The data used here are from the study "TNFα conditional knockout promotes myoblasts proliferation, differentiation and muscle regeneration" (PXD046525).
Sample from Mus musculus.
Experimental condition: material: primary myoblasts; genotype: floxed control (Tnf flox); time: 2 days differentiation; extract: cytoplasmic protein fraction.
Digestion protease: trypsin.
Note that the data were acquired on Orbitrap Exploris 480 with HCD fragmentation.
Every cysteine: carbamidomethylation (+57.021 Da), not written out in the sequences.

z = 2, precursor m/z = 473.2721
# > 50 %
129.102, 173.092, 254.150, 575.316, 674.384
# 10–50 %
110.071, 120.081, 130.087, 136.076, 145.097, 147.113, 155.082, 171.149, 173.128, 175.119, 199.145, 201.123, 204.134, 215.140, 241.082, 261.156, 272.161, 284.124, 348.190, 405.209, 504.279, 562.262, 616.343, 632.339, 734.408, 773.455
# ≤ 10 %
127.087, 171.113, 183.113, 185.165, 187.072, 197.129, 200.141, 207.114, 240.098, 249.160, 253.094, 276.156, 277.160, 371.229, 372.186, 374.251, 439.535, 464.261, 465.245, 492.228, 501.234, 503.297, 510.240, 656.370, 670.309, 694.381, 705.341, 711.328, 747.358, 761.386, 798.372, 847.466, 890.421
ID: ATVVAVGSGGK [99%]
Elemental formula: C40H72N12O14 | Monoisotopic mass: 944.5291 Da | Precursor error: +0.6 ppm | Intensity explained: 61% | Cleavages seen: 9 of 10 | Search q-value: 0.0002 | Specificity: one end was not made by the enzyme | Order taken from the database: A1-T2
Peak labels:
y1 147.11
y2 204.13
y3 261.16
y4 348.19
y5 405.21
y6 504.28
y7 575.32
y8 674.38
y9 773.46
b2 173.09
b3 272.16
b4 371.23
y1-H2O 129.10
y1-NH3 130.09
y8-H2O 656.37
b2-H2O 155.08
b3-H2O 254.15
a2 145.10
internal VA 171.11
internal VV-CO 171.15
internal TV-CO 173.13
internal TV-H2O 183.11
internal VV 199.15
internal TV 201.12